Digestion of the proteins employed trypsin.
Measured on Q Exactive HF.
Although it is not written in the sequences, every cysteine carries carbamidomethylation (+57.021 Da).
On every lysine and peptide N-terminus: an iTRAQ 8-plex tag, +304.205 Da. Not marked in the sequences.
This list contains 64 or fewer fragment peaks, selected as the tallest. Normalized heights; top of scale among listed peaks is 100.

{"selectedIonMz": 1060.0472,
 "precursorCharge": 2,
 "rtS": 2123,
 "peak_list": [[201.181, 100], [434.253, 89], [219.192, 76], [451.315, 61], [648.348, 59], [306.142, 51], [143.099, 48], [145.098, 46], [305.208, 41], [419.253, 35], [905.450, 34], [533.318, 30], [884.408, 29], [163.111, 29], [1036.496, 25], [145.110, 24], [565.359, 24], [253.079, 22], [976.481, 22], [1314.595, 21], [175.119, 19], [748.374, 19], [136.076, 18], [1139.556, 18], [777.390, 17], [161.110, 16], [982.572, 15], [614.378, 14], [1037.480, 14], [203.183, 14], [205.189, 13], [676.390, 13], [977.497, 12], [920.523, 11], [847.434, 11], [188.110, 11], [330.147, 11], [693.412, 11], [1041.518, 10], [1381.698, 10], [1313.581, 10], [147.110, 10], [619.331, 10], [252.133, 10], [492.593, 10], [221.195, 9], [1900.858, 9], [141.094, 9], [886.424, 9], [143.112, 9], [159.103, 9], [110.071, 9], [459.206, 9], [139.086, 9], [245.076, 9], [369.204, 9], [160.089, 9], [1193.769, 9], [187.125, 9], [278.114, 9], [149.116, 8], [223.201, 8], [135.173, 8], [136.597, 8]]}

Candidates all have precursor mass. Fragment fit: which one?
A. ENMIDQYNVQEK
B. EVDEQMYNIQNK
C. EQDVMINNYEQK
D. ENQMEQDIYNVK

Candidate B. b and y ions matched: 2 for A, 10 for B, 2 for C and 2 for D.

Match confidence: 0.99
Fragment ions: 451.315 (y1) | 565.359 (y2) | 693.412 (y3) | 434.253 (b1) | 533.318 (b2) | 648.348 (b3) | 777.390 (b4) | 905.450 (b5) | 1036.496 (b6) | 1313.581 (b8) | 676.390 (y3-NH3) | 136.076 (immonium Y)